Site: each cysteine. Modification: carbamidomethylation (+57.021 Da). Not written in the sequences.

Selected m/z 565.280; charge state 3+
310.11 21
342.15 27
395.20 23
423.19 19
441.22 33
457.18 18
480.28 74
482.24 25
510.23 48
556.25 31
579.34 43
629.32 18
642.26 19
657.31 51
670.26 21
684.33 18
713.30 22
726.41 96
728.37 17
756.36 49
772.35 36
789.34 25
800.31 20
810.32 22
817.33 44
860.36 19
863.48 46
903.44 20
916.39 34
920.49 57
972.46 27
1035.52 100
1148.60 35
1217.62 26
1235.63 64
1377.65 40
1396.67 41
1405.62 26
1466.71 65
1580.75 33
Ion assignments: 480.28 [y4], 579.34 [y5], 726.41 [y6], 863.48 [y7], 920.49 [y8], 1035.52 [y9], 1148.60 [y10], 1235.63 [y11], 1466.71 [y13], 1580.75 [y14], 1217.62 [y11-H2O], 1377.65 [y12-H2O], 310.11 [internal DGH], 342.15 [internal GHF], 423.19 [internal LDGH], 441.22 [internal GHFV], 457.18 [internal DGHF]
Assignment: LNACSLDGHFVFSVK [99%]
Modified residues: only the fixed ones; Chemical formula: C76H116N20O22S; Bond coverage: 10 of 14; Order not fixed by the main ion series: A3-C4, F12-K15

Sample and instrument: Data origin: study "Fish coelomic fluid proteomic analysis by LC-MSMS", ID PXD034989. Digested with trypsin. Spectra from timsTOF Pro.